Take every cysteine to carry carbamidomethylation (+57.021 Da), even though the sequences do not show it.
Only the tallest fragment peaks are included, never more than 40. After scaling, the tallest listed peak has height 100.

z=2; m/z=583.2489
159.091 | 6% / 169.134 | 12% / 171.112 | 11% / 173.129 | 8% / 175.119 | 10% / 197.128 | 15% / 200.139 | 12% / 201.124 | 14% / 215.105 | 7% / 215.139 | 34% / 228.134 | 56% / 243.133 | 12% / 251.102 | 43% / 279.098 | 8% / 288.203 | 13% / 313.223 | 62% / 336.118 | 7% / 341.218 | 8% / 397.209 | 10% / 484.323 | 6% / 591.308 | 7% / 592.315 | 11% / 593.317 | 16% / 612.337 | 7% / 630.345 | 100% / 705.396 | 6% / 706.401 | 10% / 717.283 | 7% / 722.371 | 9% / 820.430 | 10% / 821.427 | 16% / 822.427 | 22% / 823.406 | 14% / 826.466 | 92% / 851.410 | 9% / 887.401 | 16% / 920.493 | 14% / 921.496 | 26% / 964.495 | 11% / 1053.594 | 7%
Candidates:
#1 DYGLM[Oxidation]EMYK: 50%
#2 DYGLMEM[Oxidation]YK: 35%
Species: Aquifex aeolicus | Observed mass: 1164.483 Da
Labelled peaks (top candidate):
mz,ion
251.10,a2
887.40,y7
823.41,y7-CH4SO
279.10,b2
336.12,b3
717.28,y5
Probable co-eluting peptide: IGGIPVPGIESK, charge 2, m/z 583.84; its peaks: b2 171.11, b3 228.13, b4 341.22, y6 630.35, y8 826.47, y11 1053.59

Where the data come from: The sample was taken from Aquifex aeolicus. Experimental condition: strain: VF5; material: cells; medium: SME mineral medium with thiosulfate under H2/CO2; time: late exponential phase; extract: total protein extract (5% SDS), S-Trap digestion. Protease used: trypsin. Tandem mass spectra were obtained on Q Exactive by means of HCD fragmentation.